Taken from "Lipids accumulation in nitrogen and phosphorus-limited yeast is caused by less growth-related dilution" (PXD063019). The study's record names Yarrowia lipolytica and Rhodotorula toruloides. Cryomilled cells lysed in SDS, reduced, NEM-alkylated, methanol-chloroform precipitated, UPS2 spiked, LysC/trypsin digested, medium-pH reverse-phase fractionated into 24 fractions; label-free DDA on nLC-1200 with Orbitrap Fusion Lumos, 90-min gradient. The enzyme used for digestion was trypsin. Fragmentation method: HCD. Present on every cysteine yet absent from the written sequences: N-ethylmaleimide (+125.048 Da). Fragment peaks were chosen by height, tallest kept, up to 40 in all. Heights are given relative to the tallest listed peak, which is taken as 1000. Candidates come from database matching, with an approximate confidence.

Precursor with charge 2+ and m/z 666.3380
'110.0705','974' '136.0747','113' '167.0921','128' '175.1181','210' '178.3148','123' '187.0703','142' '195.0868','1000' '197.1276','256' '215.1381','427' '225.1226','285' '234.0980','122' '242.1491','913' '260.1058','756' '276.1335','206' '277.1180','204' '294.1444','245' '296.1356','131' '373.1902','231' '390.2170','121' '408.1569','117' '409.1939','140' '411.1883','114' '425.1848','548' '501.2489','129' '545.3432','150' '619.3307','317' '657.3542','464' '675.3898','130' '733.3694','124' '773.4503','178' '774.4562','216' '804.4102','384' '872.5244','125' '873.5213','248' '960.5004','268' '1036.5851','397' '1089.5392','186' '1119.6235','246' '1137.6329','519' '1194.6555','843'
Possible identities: {"ELEGVANPIMMK": "very strong"}
Mods: none | Theoretical neutral mass: 1330.6625 Da | Precursor mass error: -0.8 ppm | Explained intensity: 18% | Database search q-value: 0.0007 | Protein: Heat shock protein 70 family (AAT19DRAFT_9983, A0A2T0A1H5) | Species: Rhodotorula toruloides | Precursor neutral mass: 1330.661 Da
Interpreted peaks: 215.1381 is a2 | 804.4102 is y7 | 619.3307 is y5 | 225.1226 is b2-H2O | 960.5004 is y9 | 1089.5392 is y10 | 409.1939 is y3 | 733.3694 is y6 | 411.1883 is b4-H2O